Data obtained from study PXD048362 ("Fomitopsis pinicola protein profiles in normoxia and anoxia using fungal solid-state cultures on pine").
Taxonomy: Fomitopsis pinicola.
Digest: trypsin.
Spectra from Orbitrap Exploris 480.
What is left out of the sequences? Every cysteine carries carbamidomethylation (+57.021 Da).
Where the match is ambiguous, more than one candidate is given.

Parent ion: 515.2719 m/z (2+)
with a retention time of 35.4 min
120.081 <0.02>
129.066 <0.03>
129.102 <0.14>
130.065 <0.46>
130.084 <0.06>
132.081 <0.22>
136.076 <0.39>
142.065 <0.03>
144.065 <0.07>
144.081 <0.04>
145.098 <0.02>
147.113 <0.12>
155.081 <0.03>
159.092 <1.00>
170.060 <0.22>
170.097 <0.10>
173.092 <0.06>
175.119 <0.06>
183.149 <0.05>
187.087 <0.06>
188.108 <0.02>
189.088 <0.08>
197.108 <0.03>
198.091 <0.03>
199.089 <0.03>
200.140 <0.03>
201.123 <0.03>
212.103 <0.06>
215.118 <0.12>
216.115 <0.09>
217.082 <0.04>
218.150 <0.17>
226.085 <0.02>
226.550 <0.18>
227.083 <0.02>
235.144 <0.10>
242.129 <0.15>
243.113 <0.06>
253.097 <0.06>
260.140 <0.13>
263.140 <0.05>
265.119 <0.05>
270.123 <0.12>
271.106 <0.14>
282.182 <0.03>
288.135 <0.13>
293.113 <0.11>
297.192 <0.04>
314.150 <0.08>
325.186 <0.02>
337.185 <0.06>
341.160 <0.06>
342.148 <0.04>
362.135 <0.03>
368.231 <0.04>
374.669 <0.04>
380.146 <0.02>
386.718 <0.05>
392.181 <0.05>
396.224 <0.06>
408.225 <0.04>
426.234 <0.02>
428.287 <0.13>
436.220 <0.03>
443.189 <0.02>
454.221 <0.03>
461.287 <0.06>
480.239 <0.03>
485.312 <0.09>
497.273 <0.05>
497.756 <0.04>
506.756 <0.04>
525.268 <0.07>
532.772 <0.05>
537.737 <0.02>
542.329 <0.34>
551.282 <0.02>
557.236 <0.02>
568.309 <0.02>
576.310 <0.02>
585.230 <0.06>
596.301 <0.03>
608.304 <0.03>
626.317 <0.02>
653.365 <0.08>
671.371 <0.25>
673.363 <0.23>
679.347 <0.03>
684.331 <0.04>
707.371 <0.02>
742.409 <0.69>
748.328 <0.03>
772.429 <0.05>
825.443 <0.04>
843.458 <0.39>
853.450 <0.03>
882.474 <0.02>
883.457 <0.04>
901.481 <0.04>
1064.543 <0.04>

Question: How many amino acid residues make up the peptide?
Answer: The peptide is 10 residues long.

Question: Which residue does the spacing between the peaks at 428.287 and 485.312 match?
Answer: gap=57.025; residue=glycine (G); residue mass=57.021

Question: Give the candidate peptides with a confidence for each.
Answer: WTAEGGPLAK
Confidence in the match: secure

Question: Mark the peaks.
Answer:
y1-H2O	129.102
y1-NH3	130.084
int. TA-CO	145.098
y1	147.113
int. GP	155.081
Imm-W	159.092
int. TA	173.092
y2-H2O	200.140
y2-NH3	201.123
int. GGP	212.103
y2	218.150
a2	260.140
b2-H2O	270.123
int. PLA	282.182
b2	288.135
int. GGPL	325.186
b3-H2O	341.160
y4	428.287
y5	485.312
precursor-NH3^2	506.756
y6	542.329
y7-H2O	653.365
y7	671.371
y8	742.409
y9-H2O	825.443
y9	843.458
Likely co-fragmented peptide: DTYVYEVPDKTGR [z=3] - y1 175.119, b2 217.082, b3 380.146, y5 576.310, y6 673.363, y7 772.429, y9 1064.543